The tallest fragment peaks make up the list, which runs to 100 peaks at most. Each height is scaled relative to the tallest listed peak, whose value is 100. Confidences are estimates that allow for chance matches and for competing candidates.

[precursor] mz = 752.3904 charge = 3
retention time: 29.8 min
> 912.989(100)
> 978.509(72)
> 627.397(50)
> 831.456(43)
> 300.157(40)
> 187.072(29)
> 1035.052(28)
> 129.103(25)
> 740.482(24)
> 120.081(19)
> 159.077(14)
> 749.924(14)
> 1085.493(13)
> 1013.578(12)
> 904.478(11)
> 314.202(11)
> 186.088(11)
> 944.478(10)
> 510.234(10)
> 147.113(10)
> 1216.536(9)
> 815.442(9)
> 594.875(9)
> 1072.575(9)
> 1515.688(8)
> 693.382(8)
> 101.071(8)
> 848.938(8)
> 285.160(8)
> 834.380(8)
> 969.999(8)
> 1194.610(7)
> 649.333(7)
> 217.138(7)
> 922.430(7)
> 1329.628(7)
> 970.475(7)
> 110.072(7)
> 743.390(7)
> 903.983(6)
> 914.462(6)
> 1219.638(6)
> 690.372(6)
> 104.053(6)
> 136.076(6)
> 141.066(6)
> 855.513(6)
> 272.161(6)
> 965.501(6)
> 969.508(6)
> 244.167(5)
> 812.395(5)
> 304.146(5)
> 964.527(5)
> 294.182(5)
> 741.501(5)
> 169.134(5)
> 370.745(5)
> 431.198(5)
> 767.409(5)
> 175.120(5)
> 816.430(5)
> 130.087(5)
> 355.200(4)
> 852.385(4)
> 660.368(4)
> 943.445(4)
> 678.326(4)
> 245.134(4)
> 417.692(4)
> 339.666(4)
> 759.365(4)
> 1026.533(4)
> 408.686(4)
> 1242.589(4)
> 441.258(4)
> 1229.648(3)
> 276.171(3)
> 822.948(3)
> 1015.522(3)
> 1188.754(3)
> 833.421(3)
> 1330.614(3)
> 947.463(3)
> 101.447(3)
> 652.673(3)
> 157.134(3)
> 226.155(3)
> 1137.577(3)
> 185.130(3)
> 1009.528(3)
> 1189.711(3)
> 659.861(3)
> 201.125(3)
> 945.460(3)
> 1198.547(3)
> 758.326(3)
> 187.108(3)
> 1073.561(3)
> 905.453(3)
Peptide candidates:
* GELMYYLRTDGTDIPNRLK (0.99)
Modified residues: none
Molecular formula: C99H159N27O31S
Monoisotopic mass: 2254.1416 Da
Mass error: +3.4 ppm
Backbone bonds with an ion: 12 of 18
From protein: Carbon monoxide-induced hydrogenase CooH, putative (DVU_2291, Q729Q8)
Location: 308-326
Species: Nitratidesulfovibrio vulgaris
Residues the ladder does not order: G1-E2, T9-D10, G11-T12, P15-L18
Ions assigned:
104.053: Imm-M
129.103: y1-H2O
130.087: y1-NH3
136.076: Imm-Y
147.113: y1
159.077: a2
187.072: b2
217.138: int(LM-CO)
245.134: int(LM)
272.161: a3
300.157: b3
314.202: y5(2+)
370.745: y6(2+)
431.198: b4
627.397: y5
652.673: y16(3+)
690.372: y17(3+)
693.382: y12(2+)
740.482: y6
749.924: y13(2+)
822.948: y14-NH3(2+)
831.456: y14(2+)
855.513: y7
903.983: y15-H2O(2+)
904.478: y15-NH3(2+)
912.989: y15(2+)
969.508: y16-H2O(2+)
969.999: y16-NH3(2+)
978.509: y16(2+)
1013.578: y9
1026.533: y17-NH3(2+)
1035.052: y17(2+)
1229.648: y11
1242.589: b10
1515.688: b13

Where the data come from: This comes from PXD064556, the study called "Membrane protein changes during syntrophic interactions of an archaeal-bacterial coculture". Species listed for the study: Nitratidesulfovibrio vulgaris str. Hildenborough and Methanococcus maripaludis S2. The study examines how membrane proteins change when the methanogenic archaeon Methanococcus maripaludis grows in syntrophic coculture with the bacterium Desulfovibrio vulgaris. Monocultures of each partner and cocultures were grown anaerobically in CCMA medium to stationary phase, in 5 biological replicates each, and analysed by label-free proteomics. Stationary-phase cells pelleted, washed, sonicated in Tris; 100 µg protein reduced, alkylated and trypsin-digested by protein aggregation capture; peptides analysed by EASY nanoLC1000 with Orbitrap Exploris 480 MS/MS, label-free. Sample conditions: material: whole cells; medium: CCMA medium, anaerobic, 37 °C; time: stationary phase. Digest: trypsin. Instrument: Orbitrap Exploris 480 (fragmentation by HCD).